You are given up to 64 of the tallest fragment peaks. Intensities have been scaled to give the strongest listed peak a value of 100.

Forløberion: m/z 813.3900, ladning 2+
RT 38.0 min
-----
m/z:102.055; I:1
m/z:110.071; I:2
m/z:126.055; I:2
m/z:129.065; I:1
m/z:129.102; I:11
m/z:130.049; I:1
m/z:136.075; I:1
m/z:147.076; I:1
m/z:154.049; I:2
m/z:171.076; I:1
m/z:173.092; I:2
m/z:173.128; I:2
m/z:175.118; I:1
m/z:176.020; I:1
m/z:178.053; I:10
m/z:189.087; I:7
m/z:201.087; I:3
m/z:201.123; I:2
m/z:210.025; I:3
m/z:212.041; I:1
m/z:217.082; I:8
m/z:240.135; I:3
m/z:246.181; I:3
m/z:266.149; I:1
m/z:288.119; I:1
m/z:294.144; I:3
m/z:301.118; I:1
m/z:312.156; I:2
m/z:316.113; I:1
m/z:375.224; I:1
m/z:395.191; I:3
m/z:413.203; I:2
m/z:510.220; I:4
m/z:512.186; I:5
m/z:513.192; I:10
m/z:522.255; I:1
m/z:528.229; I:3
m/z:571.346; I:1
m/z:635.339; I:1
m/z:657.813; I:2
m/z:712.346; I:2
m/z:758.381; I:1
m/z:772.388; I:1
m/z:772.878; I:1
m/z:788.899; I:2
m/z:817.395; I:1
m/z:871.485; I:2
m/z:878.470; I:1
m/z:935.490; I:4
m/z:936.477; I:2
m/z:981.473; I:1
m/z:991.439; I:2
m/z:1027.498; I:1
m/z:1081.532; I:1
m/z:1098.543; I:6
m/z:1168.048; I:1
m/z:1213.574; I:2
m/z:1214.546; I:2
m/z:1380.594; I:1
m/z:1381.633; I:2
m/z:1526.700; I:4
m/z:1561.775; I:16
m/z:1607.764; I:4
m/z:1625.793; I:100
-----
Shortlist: {"[Gln->pyro-Glu]-QTVTDYGKDLM[Oxidation]EKV": "very high"}
PTMs: cyclisation to pyroglutamate on the N-terminus and oxidation on M11 | Theoretical neutral mass: 1624.7654 Da | Precursor error: +0.0 ppm | Protein match: Apolipoprotein A-II (APOA2, P02652) | Position in protein: 39-52 | Species: Homo sapiens | Neutral mass: 1624.765 Da
Fragment ions:
1098.543	y(9)
510.220	b(5)-H2O
935.490	y(8)
528.229	b(5)
294.144	b(3)-H2O
246.181	y(2)
395.191	b(4)-H2O
657.813	y(11)++
991.439	b(9)
1213.574	y(10)
413.203	b(4)
871.485	y(8)-CH4SO
312.156	b(3)
878.470	y(7)
1380.594	b(12)
102.055	imm(E)
635.339	y(5)
136.075	imm(Y)
571.346	y(5)-CH4SO
375.224	y(3)
1081.532	y(9)-NH3
522.255	y(4)

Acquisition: Organism: Homo sapiens. Recorded for this sample: material: serum. Sample preparation did not include digestion with a protease. MS/MS acquired on Q Exactive.